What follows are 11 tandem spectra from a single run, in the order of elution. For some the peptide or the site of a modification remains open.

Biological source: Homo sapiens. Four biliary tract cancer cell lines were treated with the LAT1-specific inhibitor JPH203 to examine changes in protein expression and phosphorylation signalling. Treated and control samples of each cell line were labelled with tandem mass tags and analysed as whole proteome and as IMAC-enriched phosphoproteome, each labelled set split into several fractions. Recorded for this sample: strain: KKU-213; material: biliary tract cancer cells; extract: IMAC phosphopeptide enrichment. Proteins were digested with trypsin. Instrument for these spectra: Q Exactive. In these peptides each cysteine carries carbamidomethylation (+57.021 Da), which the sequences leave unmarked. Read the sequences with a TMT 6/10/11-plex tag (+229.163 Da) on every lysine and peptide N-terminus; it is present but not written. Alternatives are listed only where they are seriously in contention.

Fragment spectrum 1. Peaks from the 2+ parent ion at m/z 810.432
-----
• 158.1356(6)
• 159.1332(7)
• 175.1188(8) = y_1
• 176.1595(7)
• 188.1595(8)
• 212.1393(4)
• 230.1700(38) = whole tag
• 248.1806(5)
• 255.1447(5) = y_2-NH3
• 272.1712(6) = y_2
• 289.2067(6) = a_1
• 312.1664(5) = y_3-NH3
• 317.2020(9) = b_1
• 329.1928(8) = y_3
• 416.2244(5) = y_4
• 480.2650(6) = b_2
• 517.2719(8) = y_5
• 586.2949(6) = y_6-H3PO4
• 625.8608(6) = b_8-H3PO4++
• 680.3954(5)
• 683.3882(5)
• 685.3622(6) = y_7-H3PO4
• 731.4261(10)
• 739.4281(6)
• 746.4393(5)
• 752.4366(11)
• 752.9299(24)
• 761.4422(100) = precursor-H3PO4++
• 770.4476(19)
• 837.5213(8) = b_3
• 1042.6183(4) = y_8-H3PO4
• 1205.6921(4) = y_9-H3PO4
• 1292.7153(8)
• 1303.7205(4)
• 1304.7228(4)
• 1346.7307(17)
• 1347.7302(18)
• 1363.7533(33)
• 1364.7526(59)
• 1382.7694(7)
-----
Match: SYKVS[+79.9663]TSGPR (fairly high)
PTMs: phosphorylation on S5; Monoisotopic mass: 1618.8486 Da; Share of listed intensity explained: 47%; Bond coverage: 8 of 9

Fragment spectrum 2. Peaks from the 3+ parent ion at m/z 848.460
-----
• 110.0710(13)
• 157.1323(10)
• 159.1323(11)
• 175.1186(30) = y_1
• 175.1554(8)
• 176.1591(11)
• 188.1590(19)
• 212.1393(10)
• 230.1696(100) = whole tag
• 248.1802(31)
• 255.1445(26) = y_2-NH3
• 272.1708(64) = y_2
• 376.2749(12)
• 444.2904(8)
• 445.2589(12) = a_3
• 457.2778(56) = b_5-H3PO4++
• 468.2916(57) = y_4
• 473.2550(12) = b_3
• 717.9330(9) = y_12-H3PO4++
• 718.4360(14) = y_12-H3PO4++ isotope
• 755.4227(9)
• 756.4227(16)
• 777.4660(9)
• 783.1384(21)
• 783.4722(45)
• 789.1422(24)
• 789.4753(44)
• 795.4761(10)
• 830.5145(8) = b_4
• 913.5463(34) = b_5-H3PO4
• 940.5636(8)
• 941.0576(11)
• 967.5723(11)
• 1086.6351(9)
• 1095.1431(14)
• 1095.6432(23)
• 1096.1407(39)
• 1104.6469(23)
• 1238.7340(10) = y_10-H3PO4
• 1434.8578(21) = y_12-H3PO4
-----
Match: GGEKT[+79.9663]PVSGSLKS[+79.9663]PVPR (medium) / GGEKT[+79.9663]PVSGS[+79.9663]LKSPVPR (very low)

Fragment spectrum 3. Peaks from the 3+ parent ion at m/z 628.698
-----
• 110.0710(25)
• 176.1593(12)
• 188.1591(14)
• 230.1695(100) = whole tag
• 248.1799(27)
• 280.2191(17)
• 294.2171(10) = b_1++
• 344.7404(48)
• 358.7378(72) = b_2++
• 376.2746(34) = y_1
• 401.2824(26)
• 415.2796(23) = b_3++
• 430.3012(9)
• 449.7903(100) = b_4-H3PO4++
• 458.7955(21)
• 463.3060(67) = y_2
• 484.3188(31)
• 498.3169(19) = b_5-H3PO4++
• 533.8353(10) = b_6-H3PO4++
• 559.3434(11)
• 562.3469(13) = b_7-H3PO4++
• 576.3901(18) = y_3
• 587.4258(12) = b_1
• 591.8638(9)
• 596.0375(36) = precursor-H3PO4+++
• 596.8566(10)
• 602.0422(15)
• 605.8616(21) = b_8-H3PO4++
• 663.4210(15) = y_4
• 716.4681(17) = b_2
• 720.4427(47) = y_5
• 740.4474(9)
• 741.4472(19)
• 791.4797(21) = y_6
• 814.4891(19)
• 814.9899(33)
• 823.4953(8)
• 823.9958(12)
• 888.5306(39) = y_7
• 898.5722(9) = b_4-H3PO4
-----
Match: KELS[+79.9663]PAGSISK (high)
PTMs: phosphorylation on S4; Monoisotopic mass: 1883.0738 Da; Share of listed intensity explained: 65%; Bond coverage: 10 of 10

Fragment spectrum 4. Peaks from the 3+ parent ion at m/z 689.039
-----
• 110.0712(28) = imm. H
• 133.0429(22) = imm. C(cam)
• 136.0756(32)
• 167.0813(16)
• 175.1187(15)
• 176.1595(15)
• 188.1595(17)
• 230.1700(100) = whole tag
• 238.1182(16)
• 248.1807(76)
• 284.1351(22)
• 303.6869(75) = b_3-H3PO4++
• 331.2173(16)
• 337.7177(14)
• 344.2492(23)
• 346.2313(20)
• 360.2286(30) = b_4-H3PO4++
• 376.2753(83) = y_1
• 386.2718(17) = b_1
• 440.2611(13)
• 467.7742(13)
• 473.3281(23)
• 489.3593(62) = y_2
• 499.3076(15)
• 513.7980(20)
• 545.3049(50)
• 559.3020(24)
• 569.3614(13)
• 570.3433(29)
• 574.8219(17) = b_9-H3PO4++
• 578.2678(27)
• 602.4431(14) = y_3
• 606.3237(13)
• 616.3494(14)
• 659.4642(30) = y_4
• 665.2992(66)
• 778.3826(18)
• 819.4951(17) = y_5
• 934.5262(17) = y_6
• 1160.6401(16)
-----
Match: RHT[+79.9663]IASGVDCGLLK (high)
PTMs: phosphorylation on T3; Monoisotopic mass: 2064.0957 Da; Share of listed intensity explained: 45%; Bond coverage: 7 of 13

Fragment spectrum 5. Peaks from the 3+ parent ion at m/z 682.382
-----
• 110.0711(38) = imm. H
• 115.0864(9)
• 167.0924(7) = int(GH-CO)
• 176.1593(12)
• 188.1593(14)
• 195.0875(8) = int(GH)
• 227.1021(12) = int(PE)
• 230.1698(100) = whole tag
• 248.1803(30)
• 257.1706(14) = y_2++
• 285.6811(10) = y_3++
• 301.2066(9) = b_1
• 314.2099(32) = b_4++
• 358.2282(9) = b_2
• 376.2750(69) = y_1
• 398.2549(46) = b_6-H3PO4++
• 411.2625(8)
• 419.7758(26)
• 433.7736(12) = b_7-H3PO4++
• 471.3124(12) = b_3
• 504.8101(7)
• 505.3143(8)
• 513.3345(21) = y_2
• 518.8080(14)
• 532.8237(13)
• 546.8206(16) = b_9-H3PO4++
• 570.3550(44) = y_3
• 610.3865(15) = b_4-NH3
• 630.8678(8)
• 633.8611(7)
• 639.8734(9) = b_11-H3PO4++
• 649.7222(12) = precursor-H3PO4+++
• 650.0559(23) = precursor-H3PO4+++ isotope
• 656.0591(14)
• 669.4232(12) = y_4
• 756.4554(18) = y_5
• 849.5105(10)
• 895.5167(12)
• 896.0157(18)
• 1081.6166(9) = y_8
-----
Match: AGLRVS[+79.9663]APEVSVGHK (high)
PTMs: phosphorylation on S6; Monoisotopic mass: 2044.1236 Da; Share of listed intensity explained: 72%; Bond coverage: 10 of 14

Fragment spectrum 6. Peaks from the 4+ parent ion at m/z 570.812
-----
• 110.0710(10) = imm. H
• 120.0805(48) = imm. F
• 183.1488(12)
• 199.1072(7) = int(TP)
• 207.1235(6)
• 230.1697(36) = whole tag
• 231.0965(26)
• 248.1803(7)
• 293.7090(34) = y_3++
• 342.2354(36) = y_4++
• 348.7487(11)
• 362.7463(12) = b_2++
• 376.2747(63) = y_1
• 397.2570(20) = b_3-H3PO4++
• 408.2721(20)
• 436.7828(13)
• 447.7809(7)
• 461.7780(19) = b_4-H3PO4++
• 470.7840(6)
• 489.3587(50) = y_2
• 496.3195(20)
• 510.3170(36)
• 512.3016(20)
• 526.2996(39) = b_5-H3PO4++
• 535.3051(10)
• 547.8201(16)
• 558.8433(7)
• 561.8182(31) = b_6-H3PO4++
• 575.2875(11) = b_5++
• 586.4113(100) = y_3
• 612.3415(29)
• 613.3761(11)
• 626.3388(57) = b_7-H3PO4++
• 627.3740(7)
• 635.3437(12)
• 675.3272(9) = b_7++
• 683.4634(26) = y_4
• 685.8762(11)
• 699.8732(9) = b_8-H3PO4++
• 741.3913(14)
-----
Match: KHS[+79.9663]EEAEFTPPLK (high)
PTMs: phosphorylation on S3; Monoisotopic mass: 2279.2171 Da; Share of listed intensity explained: 67%; Bond coverage: 7 of 12

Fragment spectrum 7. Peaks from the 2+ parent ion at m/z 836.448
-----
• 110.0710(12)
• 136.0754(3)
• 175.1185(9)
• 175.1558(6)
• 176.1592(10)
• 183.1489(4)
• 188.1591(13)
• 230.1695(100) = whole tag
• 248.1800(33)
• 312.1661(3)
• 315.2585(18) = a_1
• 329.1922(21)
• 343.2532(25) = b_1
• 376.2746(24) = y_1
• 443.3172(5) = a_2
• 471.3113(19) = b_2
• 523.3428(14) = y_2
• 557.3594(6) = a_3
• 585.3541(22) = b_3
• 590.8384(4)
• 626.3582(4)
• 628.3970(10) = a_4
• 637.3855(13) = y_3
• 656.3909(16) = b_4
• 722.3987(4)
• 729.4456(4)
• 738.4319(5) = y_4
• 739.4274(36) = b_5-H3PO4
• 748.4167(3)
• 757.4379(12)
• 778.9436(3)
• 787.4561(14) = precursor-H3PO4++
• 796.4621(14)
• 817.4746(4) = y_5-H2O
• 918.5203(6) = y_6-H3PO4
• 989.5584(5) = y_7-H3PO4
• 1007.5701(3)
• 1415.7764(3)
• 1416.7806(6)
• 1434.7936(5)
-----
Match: LQNAT[+79.9663]PTNFK (medium) / LQNATPT[+79.9663]NFK (very low)

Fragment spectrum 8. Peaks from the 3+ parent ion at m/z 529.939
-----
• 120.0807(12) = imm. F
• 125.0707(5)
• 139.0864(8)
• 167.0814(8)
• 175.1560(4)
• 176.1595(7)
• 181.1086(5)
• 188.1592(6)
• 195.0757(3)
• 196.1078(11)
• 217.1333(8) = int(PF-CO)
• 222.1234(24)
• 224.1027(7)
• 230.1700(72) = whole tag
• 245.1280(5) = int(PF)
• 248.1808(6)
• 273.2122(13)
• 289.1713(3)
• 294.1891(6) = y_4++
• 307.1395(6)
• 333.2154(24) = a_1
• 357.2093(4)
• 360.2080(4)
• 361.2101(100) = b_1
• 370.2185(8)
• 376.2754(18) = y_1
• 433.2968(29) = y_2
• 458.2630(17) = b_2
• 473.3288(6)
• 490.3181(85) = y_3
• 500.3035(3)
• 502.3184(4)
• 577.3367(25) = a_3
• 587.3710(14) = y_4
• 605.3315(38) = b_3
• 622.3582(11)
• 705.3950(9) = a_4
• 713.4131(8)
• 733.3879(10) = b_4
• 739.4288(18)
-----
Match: MPFQTS[+79.9663]PGGK (medium) / MPFQT[+79.9663]SPGGK (very low)

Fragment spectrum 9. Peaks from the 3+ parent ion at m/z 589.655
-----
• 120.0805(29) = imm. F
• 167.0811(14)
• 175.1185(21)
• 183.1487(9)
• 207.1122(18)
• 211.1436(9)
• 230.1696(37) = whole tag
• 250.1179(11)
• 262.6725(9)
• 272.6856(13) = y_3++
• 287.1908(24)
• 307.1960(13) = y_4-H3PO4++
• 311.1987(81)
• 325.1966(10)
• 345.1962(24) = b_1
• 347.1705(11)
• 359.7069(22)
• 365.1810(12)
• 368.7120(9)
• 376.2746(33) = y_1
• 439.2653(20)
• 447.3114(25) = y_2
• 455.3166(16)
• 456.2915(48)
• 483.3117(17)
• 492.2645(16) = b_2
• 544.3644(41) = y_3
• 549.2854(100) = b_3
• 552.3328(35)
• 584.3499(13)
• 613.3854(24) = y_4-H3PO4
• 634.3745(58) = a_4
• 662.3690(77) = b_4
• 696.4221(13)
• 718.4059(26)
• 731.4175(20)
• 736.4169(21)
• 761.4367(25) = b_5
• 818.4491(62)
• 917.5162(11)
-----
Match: DFGIVPPTS[+79.9663]PAK (high)
PTMs: phosphorylation on S9; Monoisotopic mass: 1765.9421 Da; Share of listed intensity explained: 48%; Bond coverage: 8 of 11

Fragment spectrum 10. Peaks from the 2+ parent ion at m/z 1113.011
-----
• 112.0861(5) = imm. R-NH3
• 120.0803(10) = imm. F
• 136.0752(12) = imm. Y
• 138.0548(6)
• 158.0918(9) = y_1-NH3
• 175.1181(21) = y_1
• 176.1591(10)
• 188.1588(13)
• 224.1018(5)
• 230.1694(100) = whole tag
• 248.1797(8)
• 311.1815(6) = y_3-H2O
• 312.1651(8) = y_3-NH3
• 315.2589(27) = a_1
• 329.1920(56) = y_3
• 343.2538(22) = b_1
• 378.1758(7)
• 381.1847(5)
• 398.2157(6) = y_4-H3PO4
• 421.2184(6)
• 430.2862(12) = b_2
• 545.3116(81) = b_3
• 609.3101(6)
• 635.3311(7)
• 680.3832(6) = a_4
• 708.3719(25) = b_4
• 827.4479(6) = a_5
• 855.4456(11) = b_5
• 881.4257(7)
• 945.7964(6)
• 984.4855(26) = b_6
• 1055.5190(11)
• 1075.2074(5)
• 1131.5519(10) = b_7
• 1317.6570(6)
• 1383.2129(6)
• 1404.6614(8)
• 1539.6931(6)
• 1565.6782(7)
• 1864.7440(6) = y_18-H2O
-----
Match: ISDYFEFAGGSAPGTS[+79.9663]PGR (high)
PTMs: phosphorylation on S16; Monoisotopic mass: 2224.0041 Da; Share of listed intensity explained: 77%; Bond coverage: 9 of 18

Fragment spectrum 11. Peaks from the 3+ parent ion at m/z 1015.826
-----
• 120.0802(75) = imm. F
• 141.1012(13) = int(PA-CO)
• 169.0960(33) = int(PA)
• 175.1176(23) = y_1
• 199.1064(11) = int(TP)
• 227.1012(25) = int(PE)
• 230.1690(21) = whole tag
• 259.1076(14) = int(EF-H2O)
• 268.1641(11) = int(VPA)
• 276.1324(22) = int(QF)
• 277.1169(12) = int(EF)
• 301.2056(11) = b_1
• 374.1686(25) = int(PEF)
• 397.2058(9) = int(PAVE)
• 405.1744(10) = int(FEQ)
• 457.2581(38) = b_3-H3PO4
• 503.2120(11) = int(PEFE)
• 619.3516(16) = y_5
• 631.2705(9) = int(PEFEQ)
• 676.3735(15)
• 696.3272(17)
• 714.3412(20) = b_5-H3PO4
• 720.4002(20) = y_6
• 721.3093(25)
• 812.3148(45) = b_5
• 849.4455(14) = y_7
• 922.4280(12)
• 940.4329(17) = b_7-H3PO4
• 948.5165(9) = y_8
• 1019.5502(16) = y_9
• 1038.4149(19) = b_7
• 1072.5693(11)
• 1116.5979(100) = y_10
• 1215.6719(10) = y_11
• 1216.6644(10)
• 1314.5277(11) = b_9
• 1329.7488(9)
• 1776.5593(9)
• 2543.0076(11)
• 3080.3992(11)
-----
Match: ASS[+79.9663]PCPEFEQFQIVPAVETPYLAR (medium) / AS[+79.9663]SPCPEFEQFQIVPAVETPYLAR (very low)